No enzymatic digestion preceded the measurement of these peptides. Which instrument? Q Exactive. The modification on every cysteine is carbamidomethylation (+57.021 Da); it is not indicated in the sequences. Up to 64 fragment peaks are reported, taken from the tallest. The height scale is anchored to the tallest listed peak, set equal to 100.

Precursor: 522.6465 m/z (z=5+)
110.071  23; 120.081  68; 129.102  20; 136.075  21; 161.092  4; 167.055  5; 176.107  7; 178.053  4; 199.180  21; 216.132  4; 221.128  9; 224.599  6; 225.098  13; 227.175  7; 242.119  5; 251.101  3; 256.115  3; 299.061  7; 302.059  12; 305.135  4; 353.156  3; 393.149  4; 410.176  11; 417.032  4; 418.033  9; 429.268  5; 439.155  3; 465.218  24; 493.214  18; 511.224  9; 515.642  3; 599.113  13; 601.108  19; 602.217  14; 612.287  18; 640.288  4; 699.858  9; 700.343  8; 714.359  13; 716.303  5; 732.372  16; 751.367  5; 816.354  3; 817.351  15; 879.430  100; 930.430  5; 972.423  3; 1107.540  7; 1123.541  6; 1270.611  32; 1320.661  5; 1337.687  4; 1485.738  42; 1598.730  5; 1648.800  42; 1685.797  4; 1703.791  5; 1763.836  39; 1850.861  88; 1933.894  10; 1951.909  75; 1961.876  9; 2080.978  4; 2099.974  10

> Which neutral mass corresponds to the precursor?
The m/z less the proton mass (1.00728), all multiplied by 5, is 2608.196 Da.

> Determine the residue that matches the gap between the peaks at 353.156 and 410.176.
Difference 57.020, in line with glycine (G) (residue mass 57.021).

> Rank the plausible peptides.
- HSQGTFTSDYSKYLDSRRAQDF - almost certain

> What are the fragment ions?
  110.07 Imm-H
  120.08 Imm-F
  136.08 Imm-Y
  216.13 int. SK
  225.10 b2
  251.10 int. YS
  256.12 b5^2
  353.16 b3
  393.15 b4-17
  410.18 b4
  493.21 b5-18
  511.22 b5
  699.86 y11^2
  1107.54 y9
  1270.61 y10
  1485.74 y12
  1648.80 y13
  1763.84 y14
  1850.86 y15
  1933.89 y16-18
  1951.91 y16
  2080.98 y17-18